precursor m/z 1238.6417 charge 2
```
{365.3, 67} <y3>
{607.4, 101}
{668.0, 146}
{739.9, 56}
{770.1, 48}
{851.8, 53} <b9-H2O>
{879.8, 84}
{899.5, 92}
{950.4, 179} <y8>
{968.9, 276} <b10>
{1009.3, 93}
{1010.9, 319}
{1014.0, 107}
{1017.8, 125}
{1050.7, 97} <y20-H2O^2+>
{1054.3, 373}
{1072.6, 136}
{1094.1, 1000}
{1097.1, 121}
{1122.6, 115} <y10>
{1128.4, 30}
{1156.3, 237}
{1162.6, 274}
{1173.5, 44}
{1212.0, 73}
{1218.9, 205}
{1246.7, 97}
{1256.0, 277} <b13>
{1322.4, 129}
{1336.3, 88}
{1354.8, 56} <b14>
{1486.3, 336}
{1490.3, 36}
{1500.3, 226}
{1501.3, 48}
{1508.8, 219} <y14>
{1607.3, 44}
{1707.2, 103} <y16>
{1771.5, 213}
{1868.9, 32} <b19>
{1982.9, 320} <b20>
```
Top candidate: GSLTQLVAVVEGTVTADQVNEAM[+15.9949]K
Confidence: 0.90
Other contenders: none found
Calculated monoisotopic mass: 2475.2527 Da | Precursor mass error: +6.5 ppm | Intensity explained: 27% | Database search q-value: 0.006 | Neutral mass: 2475.269 Da | Order not shown by the fragments: G1-A8, E11-T13, T15-A16, D17-V19, A22-K24

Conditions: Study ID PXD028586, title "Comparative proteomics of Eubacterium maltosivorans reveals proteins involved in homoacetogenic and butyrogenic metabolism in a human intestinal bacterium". Species of origin: Eubacterium maltosivorans. Cells harvested at late exponential phase; in-stage-tip preparation with DTT reduction, acrylamide alkylation, on-tip trypsin digestion on C18 membranes; nanoLC-MS/MS on an LTQ-Orbitrap XL. The protease used was trypsin. MS/MS fragmentation: CID. Expect fragment mass errors of up to 0.5 m/z.